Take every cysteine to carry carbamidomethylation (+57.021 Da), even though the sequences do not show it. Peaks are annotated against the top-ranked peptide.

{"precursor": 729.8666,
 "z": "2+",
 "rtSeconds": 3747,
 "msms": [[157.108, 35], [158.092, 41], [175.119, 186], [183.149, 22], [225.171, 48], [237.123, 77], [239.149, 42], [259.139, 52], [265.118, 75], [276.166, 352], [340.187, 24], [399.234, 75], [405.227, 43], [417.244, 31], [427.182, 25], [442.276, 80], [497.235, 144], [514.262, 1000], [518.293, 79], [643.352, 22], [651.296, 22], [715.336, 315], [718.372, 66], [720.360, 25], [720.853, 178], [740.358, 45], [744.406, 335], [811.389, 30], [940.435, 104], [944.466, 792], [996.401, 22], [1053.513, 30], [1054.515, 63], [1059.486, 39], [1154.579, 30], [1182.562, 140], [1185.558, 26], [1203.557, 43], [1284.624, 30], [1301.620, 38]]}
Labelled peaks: [(157.108, "y1-H2O"), (158.092, "y1-NH3"), (175.119, "y1"), (259.139, "y2-NH3"), (276.166, "y2"), (399.234, "b3"), (427.182, "int. PEAE"), (497.235, "b4-NH3"), (514.262, "b4"), (518.293, "y4"), (718.372, "y6"), (720.360, "p-H2O²⁺"), (720.853, "p-NH3²⁺"), (740.358, "b6"), (811.389, "b7"), (940.435, "b8"), (944.466, "y8"), (1053.513, "b9"), (1054.515, "b9 13C"), (1059.486, "y9"), (1182.562, "b10"), (1301.620, "y11")]
Interpretation: RLEDPEAEIETR via the M+1 peak
Probability: 90%
Also possible: none close
PTMs: none; Monoisotopic mass: 1456.7158 Da; Explained intensity: 73%; Precursor neutral mass: 1457.719 Da (M+1 peak); Order taken from the database: L2-E3, P5-E6

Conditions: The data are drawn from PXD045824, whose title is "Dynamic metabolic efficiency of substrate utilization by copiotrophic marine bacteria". The study covers Alteromonas macleodii and Ruegeria pomeroyi DSS-3. Experimental condition: strain: DSS-3; material: cells; medium: acetate. Proteins were digested with trypsin. Instrument | Orbitrap Fusion.